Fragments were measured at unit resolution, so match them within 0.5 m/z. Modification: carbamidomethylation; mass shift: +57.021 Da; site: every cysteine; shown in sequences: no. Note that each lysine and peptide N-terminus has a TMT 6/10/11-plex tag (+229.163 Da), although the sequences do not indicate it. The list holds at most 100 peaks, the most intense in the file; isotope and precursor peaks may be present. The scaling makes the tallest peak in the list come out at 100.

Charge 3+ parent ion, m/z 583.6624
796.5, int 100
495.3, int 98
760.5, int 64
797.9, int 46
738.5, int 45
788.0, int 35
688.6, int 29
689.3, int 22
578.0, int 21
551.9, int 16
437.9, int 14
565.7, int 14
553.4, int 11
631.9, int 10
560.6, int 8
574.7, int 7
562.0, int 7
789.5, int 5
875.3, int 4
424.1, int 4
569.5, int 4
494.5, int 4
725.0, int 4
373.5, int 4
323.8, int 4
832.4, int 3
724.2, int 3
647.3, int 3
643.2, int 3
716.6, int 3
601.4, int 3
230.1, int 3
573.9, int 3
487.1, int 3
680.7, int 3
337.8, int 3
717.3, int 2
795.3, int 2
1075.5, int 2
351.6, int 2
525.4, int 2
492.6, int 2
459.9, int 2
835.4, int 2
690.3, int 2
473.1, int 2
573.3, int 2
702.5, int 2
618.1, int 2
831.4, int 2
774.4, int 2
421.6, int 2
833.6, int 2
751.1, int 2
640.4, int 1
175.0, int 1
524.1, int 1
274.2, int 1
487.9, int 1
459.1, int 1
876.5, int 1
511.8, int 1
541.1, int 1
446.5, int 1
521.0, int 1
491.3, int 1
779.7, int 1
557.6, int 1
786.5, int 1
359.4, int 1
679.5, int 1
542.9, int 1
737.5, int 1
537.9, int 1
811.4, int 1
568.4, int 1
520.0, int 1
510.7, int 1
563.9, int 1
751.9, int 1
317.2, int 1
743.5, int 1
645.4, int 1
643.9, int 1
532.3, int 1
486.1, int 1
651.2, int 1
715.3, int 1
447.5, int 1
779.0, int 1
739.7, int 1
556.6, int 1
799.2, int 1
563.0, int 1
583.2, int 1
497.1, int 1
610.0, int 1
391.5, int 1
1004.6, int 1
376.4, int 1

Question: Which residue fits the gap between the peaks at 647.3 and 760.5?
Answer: Subtraction gives 113.2, which matches the residue mass of leucine or isoleucine (L/I) (113.1).

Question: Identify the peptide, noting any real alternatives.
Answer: SKAEDICNVVR
Confidence in the match: 99%
Alternatives: none close

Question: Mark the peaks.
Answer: b2++ (337.8), b4++ (437.9), b5++ (495.3), b6++ (551.9), precursor-H2O+++ (578.0), b7++ (631.9), y5+ (647.3), b8++ (688.6), y10++ (717.3), b9++ (738.5), y6+ (760.5), b10++ (788.0), y9+ (1075.5)

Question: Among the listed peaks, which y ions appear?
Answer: y5, y6, y9 and y10.

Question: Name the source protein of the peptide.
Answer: RNA-binding protein NAB6 (NAB6, Q03735), residues 664 to 674.

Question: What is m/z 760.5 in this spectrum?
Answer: The signal at m/z 760.5 is annotated y6+: the last 6 residues (ICNVVR), charge 1+.